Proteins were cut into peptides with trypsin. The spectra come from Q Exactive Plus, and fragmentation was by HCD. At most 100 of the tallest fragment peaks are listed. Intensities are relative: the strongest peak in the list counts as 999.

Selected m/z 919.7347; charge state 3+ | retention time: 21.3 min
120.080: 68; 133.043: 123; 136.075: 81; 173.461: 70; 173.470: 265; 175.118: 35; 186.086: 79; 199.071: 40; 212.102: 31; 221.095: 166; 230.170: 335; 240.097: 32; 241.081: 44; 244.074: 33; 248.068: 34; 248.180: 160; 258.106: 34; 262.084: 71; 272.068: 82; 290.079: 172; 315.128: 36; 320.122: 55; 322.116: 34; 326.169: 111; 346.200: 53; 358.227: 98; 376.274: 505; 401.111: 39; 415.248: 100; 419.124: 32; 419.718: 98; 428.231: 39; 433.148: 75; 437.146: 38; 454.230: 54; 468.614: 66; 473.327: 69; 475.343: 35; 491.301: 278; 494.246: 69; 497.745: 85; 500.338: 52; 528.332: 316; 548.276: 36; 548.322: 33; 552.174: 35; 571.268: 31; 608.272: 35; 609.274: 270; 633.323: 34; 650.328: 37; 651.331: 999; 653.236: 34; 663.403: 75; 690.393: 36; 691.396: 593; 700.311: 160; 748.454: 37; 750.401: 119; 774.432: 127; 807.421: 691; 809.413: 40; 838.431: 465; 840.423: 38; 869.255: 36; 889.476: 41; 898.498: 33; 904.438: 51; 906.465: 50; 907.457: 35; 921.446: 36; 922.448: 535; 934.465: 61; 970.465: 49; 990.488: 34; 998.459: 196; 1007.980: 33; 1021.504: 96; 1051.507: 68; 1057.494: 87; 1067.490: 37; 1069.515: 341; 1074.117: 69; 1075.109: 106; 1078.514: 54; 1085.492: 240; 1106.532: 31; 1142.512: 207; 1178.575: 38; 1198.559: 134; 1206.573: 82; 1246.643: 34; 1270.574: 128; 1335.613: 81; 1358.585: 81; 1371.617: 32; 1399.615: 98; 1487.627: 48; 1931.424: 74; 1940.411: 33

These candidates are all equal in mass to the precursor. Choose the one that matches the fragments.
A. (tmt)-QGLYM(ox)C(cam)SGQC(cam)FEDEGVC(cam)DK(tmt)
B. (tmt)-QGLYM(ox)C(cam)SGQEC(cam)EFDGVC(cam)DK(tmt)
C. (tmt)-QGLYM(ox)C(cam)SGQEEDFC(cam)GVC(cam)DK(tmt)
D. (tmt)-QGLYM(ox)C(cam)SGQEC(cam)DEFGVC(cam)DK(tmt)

The peptide is (tmt)-QGLYM(ox)C(cam)SGQEC(cam)EFDGVC(cam)DK(tmt) (B).

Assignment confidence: 99%
Explained peaks:
120.080 → imm. F
133.043 → imm. C(cam)
136.075 → imm. Y
186.086 → GQ internal
230.170 → tag ion
240.097 → QE-18 internal
248.068 → C(cam)S internal
258.106 → QE internal
262.084 → EC(cam)-28 internal
272.068 → EC(cam)-18 internal
290.079 → EC(cam) internal
315.128 → GQE internal
320.122 → FDG internal
326.169 → y3^2+
358.227 → b1
376.274 → y1
401.111 → EC(cam)E-18 internal
415.248 → b2
419.124 → EC(cam)E internal
433.148 → C(cam)SGQ internal
437.146 → C(cam)EF internal
491.301 → y2
500.338 → a3
528.332 → b3
552.174 → C(cam)EFD internal
633.323 → y3-18
651.331 → y3
663.403 → a4
691.396 → b4
750.401 → y4
774.432 → b5-64
807.421 → y5
838.431 → b5
904.438 → y6-18
922.448 → y6
934.465 → b6-64
970.465 → a6
998.459 → b6
1051.507 → y7-18
1057.494 → a7
1067.490 → b7-18
1069.515 → y7
1078.514 → b8-64
1085.492 → b7
1142.512 → b8
1198.559 → y8
1206.573 → b9-64
1270.574 → b9
1335.613 → b10-64
1358.585 → y9
1371.617 → a10
1399.615 → b10
1487.627 → y10